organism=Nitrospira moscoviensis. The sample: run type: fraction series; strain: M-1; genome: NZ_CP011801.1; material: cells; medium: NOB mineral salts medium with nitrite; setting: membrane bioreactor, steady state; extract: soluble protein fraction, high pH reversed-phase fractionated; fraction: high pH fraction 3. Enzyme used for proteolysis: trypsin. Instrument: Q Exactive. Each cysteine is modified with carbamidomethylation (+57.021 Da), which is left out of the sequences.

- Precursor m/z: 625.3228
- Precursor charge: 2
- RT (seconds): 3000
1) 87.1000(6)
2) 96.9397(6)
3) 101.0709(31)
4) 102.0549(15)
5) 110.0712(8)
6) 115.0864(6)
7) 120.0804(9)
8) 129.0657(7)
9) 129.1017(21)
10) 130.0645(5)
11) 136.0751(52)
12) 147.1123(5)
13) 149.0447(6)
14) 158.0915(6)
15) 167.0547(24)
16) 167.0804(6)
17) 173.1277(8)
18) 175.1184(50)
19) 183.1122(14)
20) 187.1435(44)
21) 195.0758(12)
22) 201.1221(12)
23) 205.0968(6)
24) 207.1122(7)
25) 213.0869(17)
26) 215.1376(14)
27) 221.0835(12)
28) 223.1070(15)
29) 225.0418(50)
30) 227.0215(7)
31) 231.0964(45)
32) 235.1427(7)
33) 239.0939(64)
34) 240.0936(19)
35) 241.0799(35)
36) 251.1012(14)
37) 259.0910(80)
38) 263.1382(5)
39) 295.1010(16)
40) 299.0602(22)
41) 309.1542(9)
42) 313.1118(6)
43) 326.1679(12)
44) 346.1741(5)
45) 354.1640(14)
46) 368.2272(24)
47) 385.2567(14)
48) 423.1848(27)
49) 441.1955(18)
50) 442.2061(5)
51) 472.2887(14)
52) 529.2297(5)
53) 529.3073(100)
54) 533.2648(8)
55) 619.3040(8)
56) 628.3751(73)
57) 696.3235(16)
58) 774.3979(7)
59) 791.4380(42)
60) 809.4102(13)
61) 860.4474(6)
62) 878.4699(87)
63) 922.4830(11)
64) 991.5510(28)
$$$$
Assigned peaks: 529.3073 = y5, 878.4699 = y8, 259.0910 = b2, 628.3751 = y6, 136.0751 = imm(Y), 175.1184 = y1, 231.0964 = a2, 791.4380 = y7, 241.0799 = b2-18, 991.5510 = y9, 368.2272 = y3-17, 441.1955 = b4-18, 102.0549 = a1, 223.1070 = internal SY-28, 385.2567 = y3, 183.1122 = internal IS-18, 472.2887 = y4, 251.1012 = internal SY, 354.1640 = b3-18, 201.1221 = internal IS, 173.1277 = internal IS-28, 235.1427 = internal YV-28, 158.0915 = y1-17, 263.1382 = internal YV
ID: EEISYVGSPLR
Match probability: 0.99
Competing matches: n/a
PTMs: none
Elemental formula: C55H88N14O19
Monoisotopic mass: 1248.6350 Da
Share of listed intensity explained: 58%
Bonds covered: 8 of 10
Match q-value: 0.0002
Organism: Nitrospira moscoviensis
Precursor neutral mass: 1248.631 Da
Residues whose order the peaks leave open: P9-L10